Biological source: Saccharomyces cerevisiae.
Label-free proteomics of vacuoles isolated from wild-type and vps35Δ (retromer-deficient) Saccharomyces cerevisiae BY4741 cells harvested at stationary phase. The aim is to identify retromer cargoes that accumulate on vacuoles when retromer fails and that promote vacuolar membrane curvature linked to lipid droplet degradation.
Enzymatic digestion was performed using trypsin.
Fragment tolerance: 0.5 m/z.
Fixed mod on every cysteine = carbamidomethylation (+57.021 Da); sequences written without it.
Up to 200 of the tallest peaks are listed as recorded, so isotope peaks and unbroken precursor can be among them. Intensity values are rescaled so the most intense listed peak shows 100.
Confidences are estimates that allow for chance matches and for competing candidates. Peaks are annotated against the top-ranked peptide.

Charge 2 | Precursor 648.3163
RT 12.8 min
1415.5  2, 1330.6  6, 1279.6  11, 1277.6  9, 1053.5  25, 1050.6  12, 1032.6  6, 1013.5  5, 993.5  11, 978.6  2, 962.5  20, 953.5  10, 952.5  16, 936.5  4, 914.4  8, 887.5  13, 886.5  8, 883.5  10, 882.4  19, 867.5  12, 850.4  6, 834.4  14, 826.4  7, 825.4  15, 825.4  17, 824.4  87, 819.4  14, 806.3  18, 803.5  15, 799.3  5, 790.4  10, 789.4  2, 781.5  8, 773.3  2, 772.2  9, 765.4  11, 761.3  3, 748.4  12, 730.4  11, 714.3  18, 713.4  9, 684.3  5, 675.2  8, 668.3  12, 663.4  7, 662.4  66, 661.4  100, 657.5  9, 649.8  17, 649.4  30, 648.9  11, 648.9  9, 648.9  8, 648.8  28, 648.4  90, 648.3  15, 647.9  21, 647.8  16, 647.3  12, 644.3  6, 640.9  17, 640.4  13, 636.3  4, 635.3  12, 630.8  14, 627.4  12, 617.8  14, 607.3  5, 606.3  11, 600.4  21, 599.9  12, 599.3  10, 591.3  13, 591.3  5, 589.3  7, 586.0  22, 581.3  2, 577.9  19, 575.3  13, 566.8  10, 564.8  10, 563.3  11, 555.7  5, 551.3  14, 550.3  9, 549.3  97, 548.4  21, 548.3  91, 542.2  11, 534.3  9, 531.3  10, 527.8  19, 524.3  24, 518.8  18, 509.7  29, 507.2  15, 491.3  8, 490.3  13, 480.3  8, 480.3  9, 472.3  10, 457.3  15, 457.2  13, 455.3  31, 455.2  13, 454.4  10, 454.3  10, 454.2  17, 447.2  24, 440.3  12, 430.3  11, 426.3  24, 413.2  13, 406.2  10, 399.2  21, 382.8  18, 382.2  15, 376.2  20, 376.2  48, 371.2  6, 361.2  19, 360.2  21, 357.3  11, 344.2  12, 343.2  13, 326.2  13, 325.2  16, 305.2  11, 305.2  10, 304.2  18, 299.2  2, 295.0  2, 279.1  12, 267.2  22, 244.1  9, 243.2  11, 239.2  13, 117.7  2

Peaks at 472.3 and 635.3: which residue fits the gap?
The gap equals 163.0 and corresponds to tyrosine (Y), which has a residue mass of 163.1.

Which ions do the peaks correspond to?
ion	m/z
y3 +SNR	376.2
y4 +D	491.3
y5 +G	548.3
y6 +L	661.4
y7 +Y	824.4
y8 +Q	952.5
y9 +T	1053.5
b2 +EI	243.2
b3 +T	344.2
b4 +Q	472.3
b5 +Y	635.3
b6 +L	748.4
y6-NH3	644.3
b4-H2O	454.2
b4-NH3	455.3
b6-H2O	730.4
b5 isotope	636.3
y7 isotope	825.4
y8 isotope	953.5

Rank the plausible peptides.
EITQYLGDSNR (0.99)

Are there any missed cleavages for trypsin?
Missed cleavages: none.

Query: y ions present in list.
y3, y4, y5, y6, y7, y8 and y9.

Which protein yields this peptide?
Uroporphyrinogen-III synthase (HEM4, P06174), residues 216 to 226.

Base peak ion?
The ion y6 gives the peak at m/z 661.4; it corresponds to the last 6 residues (LGDSNR), charge 1+.